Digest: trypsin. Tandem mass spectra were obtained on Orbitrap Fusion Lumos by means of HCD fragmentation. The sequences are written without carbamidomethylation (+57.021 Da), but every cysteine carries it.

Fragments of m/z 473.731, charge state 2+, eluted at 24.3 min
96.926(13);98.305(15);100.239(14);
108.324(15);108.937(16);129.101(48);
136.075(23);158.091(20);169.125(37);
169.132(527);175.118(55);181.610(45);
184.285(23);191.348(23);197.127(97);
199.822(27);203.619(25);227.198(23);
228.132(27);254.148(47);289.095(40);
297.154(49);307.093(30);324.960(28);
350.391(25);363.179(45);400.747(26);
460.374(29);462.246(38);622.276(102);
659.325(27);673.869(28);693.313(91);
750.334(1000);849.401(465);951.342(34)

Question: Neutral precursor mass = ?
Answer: 945.447 Da, obtained as 2 × (m/z − 1.00728).

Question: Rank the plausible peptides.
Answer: PVGACVGMR
Confidence: 99%
Other possibilities: none in contention

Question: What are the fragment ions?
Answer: [(750.334, "y7"), (169.132, "a2"), (849.401, "y8"), (622.276, "y5"), (197.127, "b2"), (693.313, "y6"), (175.118, "y1"), (254.148, "b3"), (363.179, "y3"), (289.095, "internal-GAC"), (462.246, "y4"), (228.132, "internal-VGA"), (158.091, "y1-NH3")]

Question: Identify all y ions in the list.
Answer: y1, y3, y4, y5, y6, y7 and y8.

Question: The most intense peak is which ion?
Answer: mz=750.334; ion=y7; description=the last 7 residues (GACVGMR), charge 1+

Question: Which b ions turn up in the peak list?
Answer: b2 and b3.